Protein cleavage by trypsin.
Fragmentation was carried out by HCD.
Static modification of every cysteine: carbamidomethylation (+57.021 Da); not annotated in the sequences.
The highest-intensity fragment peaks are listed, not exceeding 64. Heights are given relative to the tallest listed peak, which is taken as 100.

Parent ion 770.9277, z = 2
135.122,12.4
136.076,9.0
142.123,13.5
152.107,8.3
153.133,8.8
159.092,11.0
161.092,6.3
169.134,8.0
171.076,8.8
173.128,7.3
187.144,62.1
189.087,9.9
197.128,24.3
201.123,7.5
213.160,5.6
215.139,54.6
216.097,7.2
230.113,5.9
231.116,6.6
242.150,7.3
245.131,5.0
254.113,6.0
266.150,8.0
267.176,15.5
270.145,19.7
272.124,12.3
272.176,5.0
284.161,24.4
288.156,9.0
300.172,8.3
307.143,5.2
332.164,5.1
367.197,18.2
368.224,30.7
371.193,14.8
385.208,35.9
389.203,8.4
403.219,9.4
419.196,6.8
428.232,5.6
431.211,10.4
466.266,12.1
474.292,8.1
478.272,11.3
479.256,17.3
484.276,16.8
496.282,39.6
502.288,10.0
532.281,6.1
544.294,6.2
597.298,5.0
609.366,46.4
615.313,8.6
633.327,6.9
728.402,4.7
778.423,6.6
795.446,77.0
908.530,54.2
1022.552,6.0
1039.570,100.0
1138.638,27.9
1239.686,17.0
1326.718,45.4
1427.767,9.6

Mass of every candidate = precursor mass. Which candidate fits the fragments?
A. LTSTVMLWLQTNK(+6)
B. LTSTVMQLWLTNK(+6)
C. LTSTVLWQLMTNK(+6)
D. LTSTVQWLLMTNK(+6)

A, that is, LTSTVMLWLQTNK(+6).

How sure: 99%
Fragment matches: 153.133 y1 | 267.176 y2 | 368.224 y3 | 496.282 y4 | 609.366 y5 | 795.446 y6 | 908.530 y7 | 1039.570 y8 | 1138.638 y9 | 1239.686 y10 | 1326.718 y11 | 1427.767 y12 | 215.139 b2 | 403.219 b4 | 502.288 b5 | 633.327 b6 | 135.122 y1-H2O | 478.272 y4-H2O | 479.256 y4-NH3 | 778.423 y6-NH3 | 1022.552 y8-NH3 | 197.128 b2-H2O | 284.161 b3-H2O | 385.208 b4-H2O | 484.276 b5-H2O | 615.313 b6-H2O | 728.402 b7-H2O | 187.144 a2 | 474.292 a5 | 161.092 int(TS-CO) | 171.076 int(TS-H2O) | 173.128 int(TV-CO) | 189.087 int(TS) | 201.123 int(TV) | 216.097 int(TN) | 230.113 int(QT) | 231.116 int(VM) | 242.150 int(LQ) | 245.131 int(ML) | 270.145 int(STV-H2O) | 272.176 int(LW-CO) | 288.156 int(STV) | 300.172 int(LW) | 332.164 int(TVM) | 389.203 int(TSTV) | 419.196 int(STVM) | 428.232 int(WLQ) | 431.211 int(MLW) | 544.294 int(MLWL) | 159.092 imm. W